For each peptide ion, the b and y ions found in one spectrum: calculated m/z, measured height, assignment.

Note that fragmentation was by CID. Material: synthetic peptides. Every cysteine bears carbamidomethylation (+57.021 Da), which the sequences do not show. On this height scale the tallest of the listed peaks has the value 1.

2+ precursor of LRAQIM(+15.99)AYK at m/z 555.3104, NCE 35
310.176 0.40 "y2"
381.213 0.40 "y3"
400.726 0.20 "b7^2"
469.288 0.40 "b4"
528.249 0.20 "y4"
582.372 0.40 "b5"
729.408 0.40 "b6"
800.445 1.00 "b7"
840.428 0.20 "y7"
963.508 1.00 "b8"

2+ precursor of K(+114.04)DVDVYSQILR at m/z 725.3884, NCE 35
288.203 0.10 "y2"
358.172 0.19 "b2"
401.287 0.13 "y3"
439.758 0.02 "y7^2"
457.241 0.27 "b3"
497.272 0.01 "y8^2"
529.346 0.11 "y4"
572.267 0.18 "b4"
604.320 0.01 "y10^2"
616.378 0.47 "y5"
671.336 0.46 "b5"
779.441 1.00 "y6"
834.399 0.21 "b6"
878.509 0.36 "y7"
921.431 0.06 "b7"
993.536 0.63 "y8"
1049.490 0.09 "b8"
1092.605 0.49 "y9"
1162.574 0.11 "b9"
1207.632 0.09 "y10"
1275.658 0.11 "b10"

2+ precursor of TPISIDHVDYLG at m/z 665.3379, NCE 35
199.108 0.01 "b2"
312.192 0.04 "b3"
352.187 0.03 "y3"
399.224 0.03 "b4"
432.235 0.01 "b8^2"
466.230 0.02 "y8^2"
467.214 0.03 "y4"
489.748 0.13 "b9^2"
509.746 0.07 "y9^2"
512.308 0.02 "b5"
566.282 0.06 "y5"
571.280 0.81 "b10^2"
614.814 0.34 "y11^2"
627.335 1.00 "b6"
703.341 0.02 "y6"
764.394 0.05 "b7"
818.368 0.05 "y7"
863.462 0.09 "b8"
931.452 0.03 "y8"
978.489 0.19 "b9"
1018.484 0.09 "y9"
1131.568 0.03 "y10"
1141.552 0.42 "b10"

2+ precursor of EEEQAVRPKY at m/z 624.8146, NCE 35
182.081 0.03 "y1"
259.092 0.07 "b2"
310.176 0.04 "y2"
331.703 0.02 "y5^2"
388.135 0.05 "b3"
407.229 0.43 "y3"
431.251 0.05 "y7^2"
470.230 0.03 "b8^2"
495.772 0.29 "y8^2"
516.194 0.09 "b4"
534.278 0.30 "b9^2"
560.293 0.14 "y9^2"
563.330 1.00 "y4"
587.231 0.10 "b5"
662.398 0.45 "y5"
686.299 0.12 "b6"
733.436 0.44 "y6"
842.400 0.62 "b7"
861.494 0.22 "y7"
939.453 0.01 "b8"
990.537 0.14 "y8"
1067.548 0.05 "b9"

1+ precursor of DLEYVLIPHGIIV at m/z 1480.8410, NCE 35
521.224 0.02 "b4"
538.335 0.02 "y5"
620.293 0.07 "b5"
635.388 1.00 "y6"
733.377 0.28 "b6"
748.472 0.07 "y7"
846.461 0.21 "b7"
861.556 0.06 "y8"
960.624 0.03 "y9"
1080.572 0.09 "b9"
1123.687 0.07 "y10"
1137.594 0.12 "b10"
1250.678 0.48 "b11"
1252.730 0.02 "y11"
1363.762 0.42 "b12"
1365.814 0.08 "y12"

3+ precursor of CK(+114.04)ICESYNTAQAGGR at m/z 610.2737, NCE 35
175.119 0.02 "y1"
180.603 0.01 "y4^2"
232.140 0.03 "y2"
244.632 0.05 "y5^2"
258.634 0.02 "b3^2"
280.151 0.02 "y6^2"
289.162 0.43 "y3"
330.675 0.06 "y7^2"
360.199 0.62 "y4"
387.696 0.18 "y8^2"
403.176 0.15 "b2"
446.686 0.28 "b6^2"
469.228 0.20 "y9^2"
488.258 0.96 "y5"
512.744 0.09 "y10^2"
516.260 0.40 "b3"
528.218 0.66 "b7^2"
559.295 1.00 "y6"
577.265 0.19 "y11^2"
585.239 0.78 "b8^2"
635.763 0.93 "b9^2"
657.281 0.24 "y12^2"
660.342 0.58 "y7"
671.282 0.27 "b10^2"
676.291 0.19 "b4"
713.823 0.15 "y13^2"
735.311 0.44 "b11^2"
770.830 0.31 "b12^2"
774.385 0.52 "y8"
799.340 0.23 "b13^2"
805.333 0.28 "b5"
827.851 0.10 "b14^2"
834.892 0.02 "y14^2"
892.365 0.21 "b6"
937.449 0.01 "y9"
1024.481 0.01 "y10"
1055.428 0.17 "b7"
1153.523 0.01 "y11"
1169.471 0.07 "b8"

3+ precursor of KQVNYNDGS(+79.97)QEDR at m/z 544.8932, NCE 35
175.119 0.13 "y1"
210.098 0.01 "y3^2"
235.640 0.07 "b4^2"
257.161 0.06 "b2"
274.127 0.23 "y4^2"
290.146 0.21 "y2"
317.171 0.04 "b5^2"
356.229 0.27 "b3"
357.626 0.14 "y5^2"
374.193 0.11 "b6^2"
386.137 0.14 "y6^2"
419.188 0.32 "y3"
431.706 0.31 "b7^2"
443.651 0.28 "y7^2"
460.217 0.23 "b8^2"
470.272 0.24 "b4"
500.672 1.00 "y8^2"
582.204 0.21 "y9^2"
607.746 0.06 "b10^2"
633.336 0.26 "b5"
639.225 0.46 "y10^2"
672.267 0.22 "b11^2"
688.759 0.09 "y11^2"
714.245 0.17 "y5"
729.780 0.15 "b12^2"
747.378 0.16 "b6"
752.789 0.06 "y12^2"
771.267 0.18 "y6"
862.405 0.11 "b7"
886.294 0.15 "y7"
919.427 0.05 "b8"
1000.337 0.01 "y8"

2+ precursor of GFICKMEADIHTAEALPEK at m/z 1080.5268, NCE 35
373.208 0.47 "y3"
478.212 0.06 "b4"
486.292 0.13 "y4"
498.261 0.09 "y9^2"
526.731 0.02 "b9^2"
557.329 0.19 "y5"
606.307 0.09 "b5"
612.317 0.04 "y11^2"
647.836 0.06 "y12^2"
651.802 0.04 "b11^2"
686.372 0.17 "y6"
702.326 0.02 "b12^2"
712.357 0.02 "y13^2"
737.347 0.26 "b6"
757.409 0.28 "y7"
777.877 0.21 "y14^2"
802.366 0.15 "b14^2"
837.884 0.94 "b15^2"
841.925 0.13 "y15^2"
858.457 0.38 "y8"
866.390 0.30 "b7"
894.426 0.13 "b16^2"
921.940 0.30 "y16^2"
937.427 0.38 "b8"
942.953 0.21 "b17^2"
978.482 0.19 "y17^2"
995.516 0.62 "y9"
1007.474 0.34 "b18^2"
1052.454 0.66 "b9"
1108.600 0.57 "y10"
1165.538 0.32 "b10"
1223.627 0.11 "y11"
1294.664 0.38 "y12"
1302.597 0.32 "b11"
1403.645 0.06 "b12"
1423.706 0.43 "y13"
1474.682 0.13 "b13"
1554.747 0.43 "y14"
1603.724 0.26 "b14"
1674.761 0.55 "b15"
1682.842 0.02 "y15"
1787.845 1.00 "b16"
1842.872 0.09 "y16"

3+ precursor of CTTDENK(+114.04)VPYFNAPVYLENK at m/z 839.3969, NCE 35
261.156 0.03 "y2"
262.086 0.02 "b2"
363.133 0.01 "b3"
390.198 0.03 "y3"
431.737 0.07 "y7^2"
467.256 0.02 "y8^2"
478.160 0.03 "b4"
482.195 0.03 "b7^2"
503.282 0.04 "y4"
524.277 0.03 "y9^2"
531.730 0.04 "b8^2"
580.256 0.03 "b9^2"
597.811 0.04 "y10^2"
607.203 0.08 "b5"
661.788 0.05 "b10^2"
666.346 0.12 "y5"
679.343 0.03 "y11^2"
721.246 0.12 "b6"
727.869 1.00 "y12^2"
735.322 0.07 "b11^2"
765.414 0.08 "y6"
777.404 0.10 "y13^2"
792.343 0.09 "b12^2"
827.862 0.26 "b13^2"
862.467 0.64 "y7"
876.388 0.01 "b14^2"
898.473 0.04 "y14^2"
925.923 0.03 "b15^2"
933.504 0.14 "y8"
955.494 0.06 "y15^2"
963.384 0.05 "b7"
1007.454 0.04 "b16^2"
1020.015 0.05 "y16^2"
1047.547 0.21 "y9"
1062.452 0.80 "b8"
1063.996 0.36 "b17^2"
1077.529 0.05 "y17^2"
1128.053 0.06 "y18^2"
1128.518 0.14 "b18^2"
1159.505 0.01 "b9"
1178.576 0.03 "y19^2"
1185.539 0.04 "b19^2"
1194.615 0.12 "y10"
1322.568 0.02 "b10"
1357.679 0.02 "y11"
1454.731 0.18 "y12"

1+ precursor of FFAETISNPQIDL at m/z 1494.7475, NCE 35
495.224 0.03 "b4"
585.324 0.44 "y5"
596.271 0.01 "b5"
699.367 0.18 "y6"
709.356 0.11 "b6"
786.399 0.17 "y7"
796.388 0.03 "b7"
899.483 0.06 "y8"
910.430 0.42 "b8"
1000.531 0.10 "y9"
1007.483 0.05 "b9"
1129.573 0.06 "y10"
1135.542 0.16 "b10"
1200.611 0.07 "y11"
1248.626 1.00 "b11"
1363.653 0.55 "b12"

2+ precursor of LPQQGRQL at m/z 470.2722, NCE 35
211.144 0.04 "b2"
339.203 0.02 "b3"
365.204 0.06 "y6^2"
404.725 0.13 "b7^2"
413.730 1.00 "y7^2"
416.262 0.02 "y3"
601.342 0.11 "y5"
680.384 0.02 "b6"
729.400 0.11 "y6"
826.453 0.02 "y7"